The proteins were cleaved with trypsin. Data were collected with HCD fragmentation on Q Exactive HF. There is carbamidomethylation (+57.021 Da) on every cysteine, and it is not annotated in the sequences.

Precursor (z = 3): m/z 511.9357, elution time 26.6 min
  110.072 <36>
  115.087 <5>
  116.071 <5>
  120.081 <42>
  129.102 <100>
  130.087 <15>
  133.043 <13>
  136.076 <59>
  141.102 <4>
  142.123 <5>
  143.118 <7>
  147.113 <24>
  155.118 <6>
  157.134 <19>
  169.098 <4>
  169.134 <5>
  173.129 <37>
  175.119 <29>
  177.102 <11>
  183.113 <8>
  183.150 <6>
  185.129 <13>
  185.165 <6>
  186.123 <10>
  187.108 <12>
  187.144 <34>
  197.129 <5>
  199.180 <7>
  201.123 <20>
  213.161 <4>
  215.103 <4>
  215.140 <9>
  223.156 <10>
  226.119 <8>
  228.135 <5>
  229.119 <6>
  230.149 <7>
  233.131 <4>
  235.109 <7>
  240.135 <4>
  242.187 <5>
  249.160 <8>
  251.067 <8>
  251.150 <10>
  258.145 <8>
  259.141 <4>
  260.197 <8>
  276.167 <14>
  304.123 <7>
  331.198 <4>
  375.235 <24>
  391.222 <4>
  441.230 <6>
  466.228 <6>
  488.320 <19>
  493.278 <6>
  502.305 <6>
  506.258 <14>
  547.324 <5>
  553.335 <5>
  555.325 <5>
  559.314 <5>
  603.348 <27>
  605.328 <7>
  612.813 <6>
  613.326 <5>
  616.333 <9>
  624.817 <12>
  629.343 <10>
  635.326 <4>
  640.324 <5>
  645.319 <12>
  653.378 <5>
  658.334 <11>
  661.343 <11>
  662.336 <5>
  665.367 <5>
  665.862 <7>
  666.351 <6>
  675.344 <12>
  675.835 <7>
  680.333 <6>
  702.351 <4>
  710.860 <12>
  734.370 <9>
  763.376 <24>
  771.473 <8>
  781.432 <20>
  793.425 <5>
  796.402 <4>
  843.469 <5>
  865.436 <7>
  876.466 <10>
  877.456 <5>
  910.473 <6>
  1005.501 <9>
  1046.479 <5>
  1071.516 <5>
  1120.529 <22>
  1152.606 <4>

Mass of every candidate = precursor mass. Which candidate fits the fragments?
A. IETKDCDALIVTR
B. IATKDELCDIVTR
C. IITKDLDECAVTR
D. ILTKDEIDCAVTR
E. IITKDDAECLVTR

B; IATKDELCDIVTR. b and y ion matches: 7 for A, 16 for B, 5 for C, 5 for D and 7 for E.

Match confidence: 99%
Fragment annotation:
175.119 y1
276.167 y2
375.235 y3
488.320 y4
603.348 y5
763.376 y6
876.466 y7
1005.501 y8
1120.529 y9
624.817 y10++
675.344 y11++
710.860 y12++
185.129 b2
658.334 b6
466.228 b8++
1046.479 b9
259.141 y2-NH3
702.351 y12-NH3++
640.324 b6-H2O
157.134 a2
506.258 p-NH3+++
133.043 imm C(cam)